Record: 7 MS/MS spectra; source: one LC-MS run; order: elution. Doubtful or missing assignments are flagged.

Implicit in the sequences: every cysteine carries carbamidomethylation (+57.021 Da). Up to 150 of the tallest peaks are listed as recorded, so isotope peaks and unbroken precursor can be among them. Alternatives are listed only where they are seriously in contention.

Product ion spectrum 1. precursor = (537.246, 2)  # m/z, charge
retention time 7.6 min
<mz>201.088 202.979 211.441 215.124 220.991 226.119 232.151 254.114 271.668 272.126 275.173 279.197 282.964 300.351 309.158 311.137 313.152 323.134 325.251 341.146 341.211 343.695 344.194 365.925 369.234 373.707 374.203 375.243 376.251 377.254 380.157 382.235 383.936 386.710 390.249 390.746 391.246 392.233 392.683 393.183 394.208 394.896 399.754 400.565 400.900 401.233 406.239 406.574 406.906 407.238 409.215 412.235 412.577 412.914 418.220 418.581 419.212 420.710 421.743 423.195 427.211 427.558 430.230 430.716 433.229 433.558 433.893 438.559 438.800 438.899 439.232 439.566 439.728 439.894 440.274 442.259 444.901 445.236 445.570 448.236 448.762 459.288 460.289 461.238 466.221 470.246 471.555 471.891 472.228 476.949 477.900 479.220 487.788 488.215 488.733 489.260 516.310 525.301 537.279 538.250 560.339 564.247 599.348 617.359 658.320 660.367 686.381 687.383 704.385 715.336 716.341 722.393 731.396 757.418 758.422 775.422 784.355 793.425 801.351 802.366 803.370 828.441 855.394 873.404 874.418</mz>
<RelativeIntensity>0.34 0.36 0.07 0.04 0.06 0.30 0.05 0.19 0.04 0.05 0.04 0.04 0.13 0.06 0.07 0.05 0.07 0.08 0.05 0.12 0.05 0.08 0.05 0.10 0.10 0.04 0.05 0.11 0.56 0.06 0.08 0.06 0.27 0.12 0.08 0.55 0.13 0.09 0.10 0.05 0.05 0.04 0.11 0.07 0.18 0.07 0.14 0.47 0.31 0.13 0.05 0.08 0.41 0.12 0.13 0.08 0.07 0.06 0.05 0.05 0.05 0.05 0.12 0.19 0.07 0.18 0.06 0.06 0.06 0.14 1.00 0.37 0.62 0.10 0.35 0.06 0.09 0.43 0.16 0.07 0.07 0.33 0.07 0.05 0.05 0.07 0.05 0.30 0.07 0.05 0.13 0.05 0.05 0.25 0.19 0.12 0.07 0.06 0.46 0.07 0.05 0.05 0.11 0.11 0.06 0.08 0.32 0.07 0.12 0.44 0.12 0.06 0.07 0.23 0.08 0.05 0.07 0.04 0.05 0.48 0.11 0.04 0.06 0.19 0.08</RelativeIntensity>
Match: EAASGTT[Phospho]PQK[Label:2H(4)]
ID confidence: 95%
Modified residues: phosphorylation on T7 and a SILAC label on K10 | Protein's organism: Homo sapiens
Assignments: 201.09 = b2+, 254.11 = b3-H2O+, 272.13 = b3+, 279.20 = y2+, 341.15 = b4-H2O+, 376.25 = y3+, 377.25 = y3+ iso1, 392.68 = y7-H2O++, 393.18 = y7-H2O++ iso1, 459.29 = y4-H3PO4+, 460.29 = y4-H3PO4+ iso1, 560.34 = y5-H3PO4+, 617.36 = y6-H3PO4+, 658.32 = y5+, 704.39 = y7-H3PO4+, 715.34 = y6+, 716.34 = y6+ iso1, 775.42 = y8-H3PO4+, 784.36 = y7-H2O+, 802.37 = y7+, 803.37 = y7+ iso1, 855.39 = y8-H2O+, 873.40 = y8+

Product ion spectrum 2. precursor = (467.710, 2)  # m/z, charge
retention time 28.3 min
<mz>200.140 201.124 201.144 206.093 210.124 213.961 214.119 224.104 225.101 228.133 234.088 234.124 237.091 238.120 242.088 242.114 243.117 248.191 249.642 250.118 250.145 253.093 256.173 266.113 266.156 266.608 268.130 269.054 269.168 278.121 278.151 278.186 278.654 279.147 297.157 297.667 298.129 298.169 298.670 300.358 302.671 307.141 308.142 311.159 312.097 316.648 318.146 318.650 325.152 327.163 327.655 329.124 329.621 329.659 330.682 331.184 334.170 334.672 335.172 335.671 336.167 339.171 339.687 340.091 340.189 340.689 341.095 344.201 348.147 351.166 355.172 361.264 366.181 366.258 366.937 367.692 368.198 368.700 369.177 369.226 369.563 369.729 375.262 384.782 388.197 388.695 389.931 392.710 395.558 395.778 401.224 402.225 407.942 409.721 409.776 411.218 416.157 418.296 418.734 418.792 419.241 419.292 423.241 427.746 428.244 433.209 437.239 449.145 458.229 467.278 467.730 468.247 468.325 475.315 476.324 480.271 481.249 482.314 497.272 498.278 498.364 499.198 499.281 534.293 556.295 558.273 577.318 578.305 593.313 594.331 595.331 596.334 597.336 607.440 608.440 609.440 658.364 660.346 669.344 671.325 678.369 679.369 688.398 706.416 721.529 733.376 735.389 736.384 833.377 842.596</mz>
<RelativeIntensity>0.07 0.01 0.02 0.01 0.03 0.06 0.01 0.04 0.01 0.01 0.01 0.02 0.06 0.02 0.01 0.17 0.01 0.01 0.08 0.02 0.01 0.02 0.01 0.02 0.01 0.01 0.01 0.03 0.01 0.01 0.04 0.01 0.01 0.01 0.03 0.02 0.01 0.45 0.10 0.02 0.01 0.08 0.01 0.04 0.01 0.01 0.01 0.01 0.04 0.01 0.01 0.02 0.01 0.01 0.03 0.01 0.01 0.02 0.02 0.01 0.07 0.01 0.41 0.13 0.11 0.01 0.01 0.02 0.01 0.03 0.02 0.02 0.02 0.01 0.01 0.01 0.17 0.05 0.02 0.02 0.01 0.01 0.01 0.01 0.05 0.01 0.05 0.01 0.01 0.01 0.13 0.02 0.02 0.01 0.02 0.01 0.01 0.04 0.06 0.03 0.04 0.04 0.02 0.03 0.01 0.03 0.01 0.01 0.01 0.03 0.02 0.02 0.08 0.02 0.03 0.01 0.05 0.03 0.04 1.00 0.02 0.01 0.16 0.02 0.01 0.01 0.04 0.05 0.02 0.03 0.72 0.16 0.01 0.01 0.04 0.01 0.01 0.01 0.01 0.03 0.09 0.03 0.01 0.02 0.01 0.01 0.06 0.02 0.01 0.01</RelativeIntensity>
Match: TGT[Phospho]PPGYR[Label:13C(6)]
ID confidence: 99%
Modified residues: phosphorylation on T3 and a heavy SILAC label on R8 | Protein's organism: Homo sapiens
Assignments: 242.11 = b3-H3PO4+, 243.12 = b3-H3PO4+ iso1, 249.64 = y4++, 250.15 = y4++ iso1, 298.17 = y5++, 298.67 = y5++ iso1, 312.10 = a3+, 318.15 = int(PGY), 339.17 = b4-H3PO4+, 339.69 = y6-H3PO4++, 340.09 = b3+, 340.19 = y6-H3PO4++ iso1, 340.69 = y6-H3PO4++ iso2, 341.10 = b3+ iso1, 344.20 = y2+, 368.20 = y7-H3PO4++, 368.70 = y7-H3PO4++ iso1, 401.22 = y3+, 402.23 = y3+ iso1, 480.27 = y4-H2O+, 481.25 = y4-NH3+, 498.28 = y4+, 499.28 = y4+ iso1, 578.31 = y5-NH3+, 595.33 = y5+, 596.33 = y5+ iso1, 597.34 = y5+ iso2, 678.37 = y6-H3PO4+, 679.37 = y6-H3PO4+ iso1, 735.39 = y7-H3PO4+

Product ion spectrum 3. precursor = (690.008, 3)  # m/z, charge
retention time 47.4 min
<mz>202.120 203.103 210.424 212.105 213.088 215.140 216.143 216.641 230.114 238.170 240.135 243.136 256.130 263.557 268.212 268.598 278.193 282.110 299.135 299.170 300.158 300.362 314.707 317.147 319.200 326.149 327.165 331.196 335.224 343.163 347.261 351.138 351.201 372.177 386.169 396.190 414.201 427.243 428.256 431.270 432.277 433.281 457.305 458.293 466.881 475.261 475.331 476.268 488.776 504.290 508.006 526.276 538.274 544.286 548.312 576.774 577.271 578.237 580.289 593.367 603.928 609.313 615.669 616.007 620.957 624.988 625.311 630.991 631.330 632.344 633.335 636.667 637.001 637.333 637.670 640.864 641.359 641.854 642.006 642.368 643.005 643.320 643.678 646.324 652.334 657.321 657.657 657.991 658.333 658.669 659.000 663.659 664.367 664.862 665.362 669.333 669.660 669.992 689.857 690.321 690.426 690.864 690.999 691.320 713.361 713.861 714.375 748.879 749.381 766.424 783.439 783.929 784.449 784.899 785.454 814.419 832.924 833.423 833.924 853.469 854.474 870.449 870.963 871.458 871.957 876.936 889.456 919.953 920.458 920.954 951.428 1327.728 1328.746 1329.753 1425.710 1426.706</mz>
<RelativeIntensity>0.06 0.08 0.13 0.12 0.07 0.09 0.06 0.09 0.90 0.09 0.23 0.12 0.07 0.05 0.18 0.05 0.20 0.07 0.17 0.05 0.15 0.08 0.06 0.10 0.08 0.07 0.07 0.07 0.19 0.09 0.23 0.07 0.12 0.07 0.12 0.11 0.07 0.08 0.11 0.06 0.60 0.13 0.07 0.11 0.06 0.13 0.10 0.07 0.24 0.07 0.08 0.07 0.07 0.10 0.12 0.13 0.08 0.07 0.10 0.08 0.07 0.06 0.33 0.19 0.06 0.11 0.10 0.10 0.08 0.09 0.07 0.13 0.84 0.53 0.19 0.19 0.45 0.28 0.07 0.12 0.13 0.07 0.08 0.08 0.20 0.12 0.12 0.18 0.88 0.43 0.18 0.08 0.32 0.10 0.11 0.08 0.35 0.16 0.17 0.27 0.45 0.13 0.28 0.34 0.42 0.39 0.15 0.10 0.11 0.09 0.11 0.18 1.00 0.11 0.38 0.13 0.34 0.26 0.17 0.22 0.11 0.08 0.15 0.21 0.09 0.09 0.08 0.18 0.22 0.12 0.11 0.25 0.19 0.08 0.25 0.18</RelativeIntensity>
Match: TQSSPAAPGGMK[Label:2H(4)]S[Phospho]PPDQPVK[Label:2H(4)]
ID confidence: 90%
Modified residues: a SILAC label on K12, phosphorylation on S13 and a SILAC label on K20 | Protein's organism: Homo sapiens
Assignments: 202.12 = a2+, 212.11 = b2-H2O+, 213.09 = b2-NH3+, 230.11 = b2+, 240.14 = int(PAA), 256.13 = int(SPA), 299.14 = b3-H2O+, 317.15 = b3+, 343.16 = int(SSPA), 347.26 = y3+, 386.17 = b4-H2O+, 427.24 = y8-H3PO4++, 457.31 = y4-H2O+, 458.29 = y4-NH3+, 664.37 = y13-H3PO4++, 664.86 = y13-H3PO4++ iso1, 665.36 = y13-H3PO4++ iso2, 713.36 = y13++, 713.86 = y13++ iso1, 748.88 = y14++, 749.38 = y14++ iso1, 783.93 = y16-H3PO4++, 784.45 = y7+, 785.45 = y7+ iso1, 832.92 = y16++, 833.42 = y16++ iso1, 833.92 = y16++ iso2, 853.47 = y8-H3PO4+, 854.47 = y8-H3PO4+ iso1, 870.96 = y18-H3PO4++, 871.46 = y18-H3PO4++ iso1, 871.96 = y18-H3PO4++ iso2, 919.95 = y18++, 920.46 = y18++ iso1, 920.95 = y18++ iso2, 1327.73 = y13-H3PO4+, 1425.71 = y13+, 1426.71 = y13+ iso1

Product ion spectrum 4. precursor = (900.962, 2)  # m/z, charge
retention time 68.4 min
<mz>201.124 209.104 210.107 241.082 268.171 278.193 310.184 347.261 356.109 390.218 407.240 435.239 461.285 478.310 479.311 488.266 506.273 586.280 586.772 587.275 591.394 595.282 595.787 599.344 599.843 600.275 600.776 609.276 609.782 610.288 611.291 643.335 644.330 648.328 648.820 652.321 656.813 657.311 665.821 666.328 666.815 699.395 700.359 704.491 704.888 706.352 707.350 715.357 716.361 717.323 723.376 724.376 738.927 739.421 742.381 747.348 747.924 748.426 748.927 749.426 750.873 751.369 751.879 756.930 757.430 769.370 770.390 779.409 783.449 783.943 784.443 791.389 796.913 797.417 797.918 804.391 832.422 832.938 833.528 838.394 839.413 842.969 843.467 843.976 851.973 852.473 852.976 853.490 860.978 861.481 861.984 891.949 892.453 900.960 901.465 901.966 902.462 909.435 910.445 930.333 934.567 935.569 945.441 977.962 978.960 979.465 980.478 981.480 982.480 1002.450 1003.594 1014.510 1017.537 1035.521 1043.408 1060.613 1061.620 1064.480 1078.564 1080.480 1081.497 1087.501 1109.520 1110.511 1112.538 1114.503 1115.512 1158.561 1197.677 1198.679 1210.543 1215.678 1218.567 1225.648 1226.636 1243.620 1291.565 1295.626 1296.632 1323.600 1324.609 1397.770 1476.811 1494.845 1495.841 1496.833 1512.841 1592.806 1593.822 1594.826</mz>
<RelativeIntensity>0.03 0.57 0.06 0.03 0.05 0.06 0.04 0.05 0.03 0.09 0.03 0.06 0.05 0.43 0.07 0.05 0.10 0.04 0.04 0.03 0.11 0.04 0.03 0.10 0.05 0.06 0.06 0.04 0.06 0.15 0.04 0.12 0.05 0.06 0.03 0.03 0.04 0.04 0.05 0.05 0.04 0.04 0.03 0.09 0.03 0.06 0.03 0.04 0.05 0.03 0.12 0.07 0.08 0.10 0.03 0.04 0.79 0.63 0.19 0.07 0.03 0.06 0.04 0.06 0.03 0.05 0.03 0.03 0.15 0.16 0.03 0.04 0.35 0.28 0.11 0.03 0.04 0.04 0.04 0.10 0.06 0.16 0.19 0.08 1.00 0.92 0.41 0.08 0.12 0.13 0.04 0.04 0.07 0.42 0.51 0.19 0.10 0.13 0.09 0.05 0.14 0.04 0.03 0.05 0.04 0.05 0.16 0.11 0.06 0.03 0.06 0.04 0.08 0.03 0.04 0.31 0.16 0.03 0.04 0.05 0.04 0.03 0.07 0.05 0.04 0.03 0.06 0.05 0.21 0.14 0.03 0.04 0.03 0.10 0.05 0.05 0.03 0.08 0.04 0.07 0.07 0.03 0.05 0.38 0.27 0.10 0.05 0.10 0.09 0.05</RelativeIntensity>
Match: HAPSLHGS[Phospho]TELLPLSR[Label:13C(6)]
ID confidence: 99%
Modified residues: phosphorylation on S8 and a heavy SILAC label on R16 | Protein's organism: Homo sapiens
Assignments: 201.12 = int(SL), 209.10 = b2+, 210.11 = b2+ iso1, 268.17 = y2+, 435.24 = int(PSLH), 461.29 = y4-NH3+, 478.31 = y4+, 479.31 = y4+ iso1, 488.27 = b5-H2O+, 506.27 = b5+, 591.39 = y5+, 599.34 = y11-H3PO4++, 599.84 = y11-H3PO4++ iso1, 643.34 = b6+, 648.33 = y11++, 699.40 = y13-H3PO4++, 700.36 = b7+, 704.49 = y6+, 747.92 = y14-H3PO4++, 748.43 = y14-H3PO4++ iso1, 748.93 = y14-H3PO4++ iso2, 749.43 = y14-H3PO4++ iso3, 769.37 = b8-H3PO4+, 783.45 = y15-H3PO4++, 796.91 = y14++, 797.42 = y14++ iso1, 797.92 = y14++ iso2, 832.42 = y15++, 833.53 = y7+, 851.97 = p-H3PO4++, 852.47 = p-H3PO4++ iso1, 852.98 = p-H3PO4++ iso2, 891.95 = p-H2O++, 892.45 = p-NH3++, 900.96 = p++, 901.47 = p++ iso1, 901.97 = p++ iso2, 902.46 = p++ iso3, 934.57 = y8+, 935.57 = y8+ iso1, 1003.59 = y9-H3PO4+, 1060.61 = y10-H3PO4+, 1061.62 = y10-H3PO4+ iso1, 1112.54 = b11-H3PO4+, 1197.68 = y11-H3PO4+, 1198.68 = y11-H3PO4+ iso1, 1210.54 = b11+, 1225.65 = b12-H3PO4+, 1295.63 = a12+, 1296.63 = a12+ iso1, 1323.60 = b12+, 1324.61 = b12+ iso1, 1397.77 = y13-H3PO4+, 1494.85 = y14-H3PO4+, 1495.84 = y14-H3PO4+ iso1, 1496.83 = y14-H3PO4+ iso2, 1592.81 = y14+, 1593.82 = y14+ iso1, 1594.83 = y14+ iso2

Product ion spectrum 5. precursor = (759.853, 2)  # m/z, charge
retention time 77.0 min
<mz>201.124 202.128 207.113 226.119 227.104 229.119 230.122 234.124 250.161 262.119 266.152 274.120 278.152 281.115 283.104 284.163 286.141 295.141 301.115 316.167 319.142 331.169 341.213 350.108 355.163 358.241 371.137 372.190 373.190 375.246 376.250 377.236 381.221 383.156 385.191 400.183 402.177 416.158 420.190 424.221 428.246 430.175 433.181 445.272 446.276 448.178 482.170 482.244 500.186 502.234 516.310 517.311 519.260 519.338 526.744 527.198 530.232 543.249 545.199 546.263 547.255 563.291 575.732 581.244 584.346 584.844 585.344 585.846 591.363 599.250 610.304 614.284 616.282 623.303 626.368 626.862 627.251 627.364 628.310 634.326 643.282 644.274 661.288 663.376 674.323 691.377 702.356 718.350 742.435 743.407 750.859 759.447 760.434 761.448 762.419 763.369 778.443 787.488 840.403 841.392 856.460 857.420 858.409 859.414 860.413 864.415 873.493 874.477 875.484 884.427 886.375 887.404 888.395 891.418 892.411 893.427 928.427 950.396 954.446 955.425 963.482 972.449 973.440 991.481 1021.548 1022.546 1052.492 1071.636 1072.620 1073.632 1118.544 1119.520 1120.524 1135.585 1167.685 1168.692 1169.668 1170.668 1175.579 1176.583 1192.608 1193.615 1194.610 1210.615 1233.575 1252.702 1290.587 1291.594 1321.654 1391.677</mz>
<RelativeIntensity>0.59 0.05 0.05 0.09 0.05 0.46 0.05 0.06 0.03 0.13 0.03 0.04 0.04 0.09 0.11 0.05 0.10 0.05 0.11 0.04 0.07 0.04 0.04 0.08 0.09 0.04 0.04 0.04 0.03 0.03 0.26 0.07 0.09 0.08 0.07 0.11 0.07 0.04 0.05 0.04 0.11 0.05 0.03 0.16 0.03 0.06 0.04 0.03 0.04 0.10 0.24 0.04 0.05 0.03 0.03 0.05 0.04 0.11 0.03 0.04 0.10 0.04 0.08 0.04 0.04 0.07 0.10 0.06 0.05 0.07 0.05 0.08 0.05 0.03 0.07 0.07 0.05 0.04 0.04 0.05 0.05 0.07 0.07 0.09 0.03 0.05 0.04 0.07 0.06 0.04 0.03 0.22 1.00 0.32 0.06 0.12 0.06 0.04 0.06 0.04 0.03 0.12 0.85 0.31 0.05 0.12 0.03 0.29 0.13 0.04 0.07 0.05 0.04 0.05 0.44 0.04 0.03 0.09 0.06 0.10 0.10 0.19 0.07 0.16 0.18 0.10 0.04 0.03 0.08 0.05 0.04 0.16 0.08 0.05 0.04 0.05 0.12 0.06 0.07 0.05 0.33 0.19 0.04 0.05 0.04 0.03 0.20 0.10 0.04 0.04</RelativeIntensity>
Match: VEGNFNPFAS[Phospho]PQK[Label:2H(4)]
ID confidence: 99%
Modified residues: phosphorylation on S10 and a SILAC label on K13 | Protein's organism: Homo sapiens
Assignments: 201.12 = a2+, 202.13 = a2+ iso1, 226.12 = int(PQ), 229.12 = b2+, 230.12 = b2+ iso1, 234.12 = int(NF-CO), 262.12 = int(NF), 283.10 = int(EGN-H2O), 286.14 = b3+, 301.12 = int(EGN), 316.17 = int(PFA), 319.14 = int(GNF), 358.24 = y3-H2O+, 372.19 = a4+, 376.25 = y3+, 383.16 = b4-NH3+, 400.18 = b4+, 433.18 = int(GNFN), 445.27 = y4-H3PO4+, 446.28 = y4-H3PO4+ iso1, 516.31 = y5-H3PO4+, 517.31 = y5-H3PO4+ iso1, 519.26 = a5+, 530.23 = b5-NH3+, 543.25 = y4+, 547.26 = b5+, 614.28 = y5+, 643.28 = b6-H2O+, 644.27 = b6-NH3+, 663.38 = y6-H3PO4+, 840.40 = y7-H2O+, 858.41 = y7+, 859.41 = y7+ iso1, 860.41 = y7+ iso2, 874.48 = y8-H3PO4+, 875.48 = y8-H3PO4+ iso1, 887.40 = b8-H2O+, 888.40 = b8-NH3+, 954.45 = y8-H2O+, 955.43 = y8-NH3+, 972.45 = y8+, 1021.55 = y9-H3PO4+, 1022.55 = y9-H3PO4+ iso1, 1119.52 = y9+, 1120.52 = y9+ iso1, 1135.59 = y10-H3PO4+, 1192.61 = y11-H3PO4+, 1193.62 = y11-H3PO4+ iso1, 1194.61 = y11-H3PO4+ iso2, 1233.58 = y10+, 1290.59 = y11+, 1291.59 = y11+ iso1, 1321.65 = y12-H3PO4+

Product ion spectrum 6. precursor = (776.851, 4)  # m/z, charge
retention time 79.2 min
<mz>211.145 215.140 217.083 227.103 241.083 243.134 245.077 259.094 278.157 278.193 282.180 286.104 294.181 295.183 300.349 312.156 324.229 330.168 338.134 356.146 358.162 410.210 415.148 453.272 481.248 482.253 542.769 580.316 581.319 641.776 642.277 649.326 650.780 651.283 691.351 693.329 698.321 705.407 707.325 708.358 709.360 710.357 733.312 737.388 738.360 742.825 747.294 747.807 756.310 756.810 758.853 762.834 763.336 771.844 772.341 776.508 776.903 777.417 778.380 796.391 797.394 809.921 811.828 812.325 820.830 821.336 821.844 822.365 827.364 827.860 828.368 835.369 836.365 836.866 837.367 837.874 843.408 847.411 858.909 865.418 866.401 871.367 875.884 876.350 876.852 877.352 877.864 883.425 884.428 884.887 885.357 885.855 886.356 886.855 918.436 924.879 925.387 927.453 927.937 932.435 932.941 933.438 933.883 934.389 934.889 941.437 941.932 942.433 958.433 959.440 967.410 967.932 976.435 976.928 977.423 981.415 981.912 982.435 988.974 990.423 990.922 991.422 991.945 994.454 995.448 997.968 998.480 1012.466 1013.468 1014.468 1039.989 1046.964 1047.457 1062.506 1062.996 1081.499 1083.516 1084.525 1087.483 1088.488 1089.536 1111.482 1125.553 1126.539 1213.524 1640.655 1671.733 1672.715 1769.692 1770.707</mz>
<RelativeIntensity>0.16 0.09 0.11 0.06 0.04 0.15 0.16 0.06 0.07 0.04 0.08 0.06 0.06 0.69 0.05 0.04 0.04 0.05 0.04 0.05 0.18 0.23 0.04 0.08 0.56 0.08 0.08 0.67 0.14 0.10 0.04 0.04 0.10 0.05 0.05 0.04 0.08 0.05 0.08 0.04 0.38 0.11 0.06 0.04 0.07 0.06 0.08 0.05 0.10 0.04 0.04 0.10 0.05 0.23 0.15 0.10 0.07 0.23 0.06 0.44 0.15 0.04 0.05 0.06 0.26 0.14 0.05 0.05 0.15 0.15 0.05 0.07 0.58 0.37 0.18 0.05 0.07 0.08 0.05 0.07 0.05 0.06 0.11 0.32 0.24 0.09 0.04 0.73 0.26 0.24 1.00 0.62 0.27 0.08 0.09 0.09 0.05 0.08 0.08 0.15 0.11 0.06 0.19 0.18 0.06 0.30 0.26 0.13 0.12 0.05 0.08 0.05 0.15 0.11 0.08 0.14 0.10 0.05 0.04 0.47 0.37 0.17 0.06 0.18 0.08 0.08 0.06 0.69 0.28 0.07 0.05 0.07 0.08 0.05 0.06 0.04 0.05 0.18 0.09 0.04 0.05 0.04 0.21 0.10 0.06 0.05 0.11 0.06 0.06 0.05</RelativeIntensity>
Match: EDEIR[Label:13C(6)]GHDEGS[Phospho]SLEEPLIESSEVADNR[Label:13C(6)]
ID confidence: 55%
Runners-up: EDEIR[Label:13C(6)]GHDEGSS[Phospho]LEEPLIESSEVADNR[Label:13C(6)] (40%)
The site of the modification is ambiguous.
Protein's organism: Homo sapiens
Assignments for the leading candidate: 211.15 = int(PL), 215.14 = int(EI-CO), 217.08 = a2+, 227.10 = int(EP), 241.08 = int(EE-H2O), 243.13 = int(EI), 245.08 = b2+, 259.09 = int(EE), 278.16 = y2-NH3+, 295.18 = y2+, 312.16 = int(SLE-H2O), 324.23 = int(PLI), 330.17 = int(SLE), 338.13 = int(EEP-H2O), 356.15 = int(EEP), 358.16 = int(DEI), 410.21 = y3+, 453.27 = int(EPLI), 481.25 = y4+, 482.25 = y4+ iso1, 580.32 = y5+, 581.32 = y5+ iso1, 649.33 = b5+, 650.78 = b12-H3PO4++, 651.28 = b12-H3PO4++ iso1, 691.35 = y6-H2O+, 707.33 = b13-H3PO4++, 709.36 = y6+, 710.36 = y6+ iso1, 756.31 = b13++, 756.81 = b13++ iso1, 771.84 = b14-H3PO4++, 772.34 = b14-H3PO4++ iso1, 796.39 = y7+, 797.39 = y7+ iso1, 811.83 = b14-H2O++, 812.33 = b14-NH3++, 820.83 = b14++, 821.34 = b14++ iso1, 821.84 = b14++ iso2, 836.37 = b15-H3PO4++, 836.87 = b15-H3PO4++ iso1, 837.37 = b15-H3PO4++ iso2, 837.87 = b15-H3PO4++ iso3, 843.41 = b7+, 865.42 = y8-H2O+, 866.40 = y8-NH3+, 876.35 = b15-H2O++, 876.85 = b15-H2O++ iso1, 877.35 = b15-H2O++ iso2, 883.43 = y8+, 884.43 = y8+ iso1, 884.89 = b16-H3PO4++, 885.36 = b15++, 885.86 = b15++ iso1, 886.36 = b15++ iso2, 886.86 = b15++ iso3, 924.88 = b16-H2O++, 925.39 = b16-H2O++ iso1, 933.88 = b16++, 934.39 = b16++ iso1, 934.89 = b16++ iso2, 941.44 = b17-H3PO4++, 941.93 = b17-H3PO4++ iso1, 942.43 = b17-H3PO4++ iso2, 958.43 = b8+, 959.44 = b8+ iso1, 981.42 = b17-H2O++, 981.91 = b17-H2O++ iso1, 990.42 = b17++, 990.92 = b17++ iso1, 991.42 = b17++ iso2, 994.45 = y9-H2O+, 997.97 = b18-H3PO4++, 1012.47 = y9+, 1013.47 = y9+ iso1, 1014.47 = y9+ iso2, 1046.96 = b18++, 1062.51 = b19-H3PO4++, 1087.48 = b9+, 1088.49 = b9+ iso1, 1111.48 = b19++, 1125.55 = y10+, 1213.52 = b11-H3PO4+, 1640.66 = b14+, 1671.73 = b15-H3PO4+, 1769.69 = b15+, 1770.71 = b15+ iso1

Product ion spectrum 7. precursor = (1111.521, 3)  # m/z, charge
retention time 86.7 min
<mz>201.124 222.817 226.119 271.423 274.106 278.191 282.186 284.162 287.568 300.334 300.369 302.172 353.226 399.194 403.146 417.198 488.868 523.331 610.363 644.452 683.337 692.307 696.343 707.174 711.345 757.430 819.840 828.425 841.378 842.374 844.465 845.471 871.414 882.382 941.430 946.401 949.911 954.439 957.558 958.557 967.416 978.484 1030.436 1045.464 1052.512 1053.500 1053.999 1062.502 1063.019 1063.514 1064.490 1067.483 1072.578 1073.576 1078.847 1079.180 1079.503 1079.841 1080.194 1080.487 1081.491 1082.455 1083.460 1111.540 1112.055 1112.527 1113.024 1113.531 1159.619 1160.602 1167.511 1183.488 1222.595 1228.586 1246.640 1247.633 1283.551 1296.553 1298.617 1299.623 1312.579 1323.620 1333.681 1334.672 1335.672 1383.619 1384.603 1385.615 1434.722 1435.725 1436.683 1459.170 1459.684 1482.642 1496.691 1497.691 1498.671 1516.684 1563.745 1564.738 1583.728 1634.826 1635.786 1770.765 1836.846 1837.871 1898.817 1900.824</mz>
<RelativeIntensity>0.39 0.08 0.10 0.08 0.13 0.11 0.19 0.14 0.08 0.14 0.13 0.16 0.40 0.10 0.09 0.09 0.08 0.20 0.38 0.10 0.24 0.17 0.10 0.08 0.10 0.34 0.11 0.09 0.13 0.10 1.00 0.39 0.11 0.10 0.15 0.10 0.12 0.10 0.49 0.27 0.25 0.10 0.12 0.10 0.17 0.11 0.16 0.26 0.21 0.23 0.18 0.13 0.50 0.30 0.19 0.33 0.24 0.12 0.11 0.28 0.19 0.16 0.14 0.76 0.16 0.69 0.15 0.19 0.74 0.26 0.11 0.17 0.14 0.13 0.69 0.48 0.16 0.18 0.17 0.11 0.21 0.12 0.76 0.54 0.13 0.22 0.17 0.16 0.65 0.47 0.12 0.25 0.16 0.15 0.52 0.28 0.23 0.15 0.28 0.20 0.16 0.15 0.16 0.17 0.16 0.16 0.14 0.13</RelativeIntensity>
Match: SLTDPSQESHTEAISDAETSSSDISFSGIATR[Label:13C(6)]
ID confidence: 99%
Modified residues: a heavy SILAC label on R32 | Protein's organism: Homo sapiens
Assignments: 201.12 = b2+, 274.11 = int(SDA), 282.19 = y2+, 284.16 = b3-H2O+, 302.17 = b3+, 353.23 = y3+, 399.19 = b4-H2O+, 403.15 = int(SDAE), 417.20 = b4+, 523.33 = y5+, 610.36 = y6+, 692.31 = b13++, 711.35 = b7-H2O+, 757.43 = y7+, 841.38 = b16-NH3++, 844.47 = y8+, 845.47 = y8+ iso1, 949.91 = b18++, 957.56 = y9+, 958.56 = y9+ iso1, 1072.58 = y10+, 1073.58 = y10+ iso1, 1159.62 = y11+, 1246.64 = y12+, 1247.63 = y12+ iso1, 1312.58 = b12+, 1333.68 = y13+, 1383.62 = b13+, 1434.72 = y14+, 1435.73 = y14+ iso1, 1496.69 = b14+, 1497.69 = b14+ iso1, 1563.75 = y15+, 1564.74 = y15+ iso1, 1583.73 = b15+, 1634.83 = y16+, 1836.85 = y18+, 1898.82 = b18+

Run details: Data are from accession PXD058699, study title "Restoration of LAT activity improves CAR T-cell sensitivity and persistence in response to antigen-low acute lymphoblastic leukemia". Species sampled: Homo sapiens. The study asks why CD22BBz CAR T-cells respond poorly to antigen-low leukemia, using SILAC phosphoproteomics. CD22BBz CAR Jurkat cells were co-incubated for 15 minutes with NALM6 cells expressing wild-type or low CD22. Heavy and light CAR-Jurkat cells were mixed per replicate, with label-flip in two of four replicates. Recorded for this sample: strain: Jurkat (CD22BBz CAR clone) co-incubated with NALM6; material: cells; time: 15 min co-incubation; extract: phosphopeptides (TiO2 and Fe-NTA enrichment); fraction: high pH fraction 11. Proteolytic enzyme: trypsin. Mass spectrometer: Q Exactive HF-X. Fragmentation method: HCD.